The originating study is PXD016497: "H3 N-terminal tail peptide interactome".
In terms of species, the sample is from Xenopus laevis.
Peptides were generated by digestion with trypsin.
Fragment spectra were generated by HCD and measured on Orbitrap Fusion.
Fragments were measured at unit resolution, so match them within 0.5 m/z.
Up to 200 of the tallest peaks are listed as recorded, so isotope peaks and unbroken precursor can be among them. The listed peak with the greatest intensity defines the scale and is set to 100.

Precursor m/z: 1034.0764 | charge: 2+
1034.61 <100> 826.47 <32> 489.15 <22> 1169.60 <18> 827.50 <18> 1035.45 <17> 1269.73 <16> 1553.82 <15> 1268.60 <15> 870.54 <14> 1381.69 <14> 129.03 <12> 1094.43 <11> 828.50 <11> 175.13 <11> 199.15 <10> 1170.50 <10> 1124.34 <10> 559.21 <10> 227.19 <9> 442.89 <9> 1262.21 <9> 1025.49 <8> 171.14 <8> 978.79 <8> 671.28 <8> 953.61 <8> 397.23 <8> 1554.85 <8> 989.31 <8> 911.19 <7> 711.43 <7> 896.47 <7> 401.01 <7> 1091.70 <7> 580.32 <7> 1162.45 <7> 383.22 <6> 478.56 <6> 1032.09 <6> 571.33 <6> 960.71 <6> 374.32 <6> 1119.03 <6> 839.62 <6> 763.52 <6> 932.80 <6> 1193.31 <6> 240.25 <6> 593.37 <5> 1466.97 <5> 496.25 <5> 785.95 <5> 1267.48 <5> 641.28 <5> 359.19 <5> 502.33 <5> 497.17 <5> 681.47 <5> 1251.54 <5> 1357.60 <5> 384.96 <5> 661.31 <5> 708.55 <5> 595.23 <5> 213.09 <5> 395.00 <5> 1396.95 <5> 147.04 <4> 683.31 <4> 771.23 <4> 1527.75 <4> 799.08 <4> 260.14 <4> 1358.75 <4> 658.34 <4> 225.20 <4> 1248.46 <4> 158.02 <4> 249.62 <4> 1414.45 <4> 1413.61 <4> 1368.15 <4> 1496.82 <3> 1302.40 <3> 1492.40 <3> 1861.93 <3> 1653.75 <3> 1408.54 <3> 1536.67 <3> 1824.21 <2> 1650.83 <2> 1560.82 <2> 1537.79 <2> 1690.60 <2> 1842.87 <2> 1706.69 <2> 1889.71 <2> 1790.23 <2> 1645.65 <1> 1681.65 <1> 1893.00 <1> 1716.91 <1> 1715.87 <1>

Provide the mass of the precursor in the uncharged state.
It comes to 2066.138 Da, via (m/z − 1.00728) × 2.

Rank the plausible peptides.
1) LITSVGDIVNNDPAVGNKLK, probability 0.99

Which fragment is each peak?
[(129.03, "y1-H2O"), (147.04, "y1"), (199.15, "a2"), (227.19, "b2"), (260.14, "y2"), (397.23, "b4-H2O"), (496.25, "b5-H2O"), (502.33, "y4"), (559.21, "y5"), (571.33, "b6"), (641.28, "y6-NH3"), (658.34, "y6"), (711.43, "y7-H2O"), (826.47, "y8"), (827.50, "y8 13C"), (870.54, "a9 or y17 2+"), (1169.60, "y11"), (1170.50, "y11 13C"), (1268.60, "y12"), (1381.69, "y13"), (1496.82, "y14"), (1553.82, "y15"), (1554.85, "y15 13C"), (1893.00, "a19")]

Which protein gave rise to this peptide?
Alpha-1,4 glucan phosphorylase (pygl.L, A0A974C865), residues 623 to 642.

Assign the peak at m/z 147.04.
For m/z 147.04, the assignment is y1: the last residue (K), charge 1+.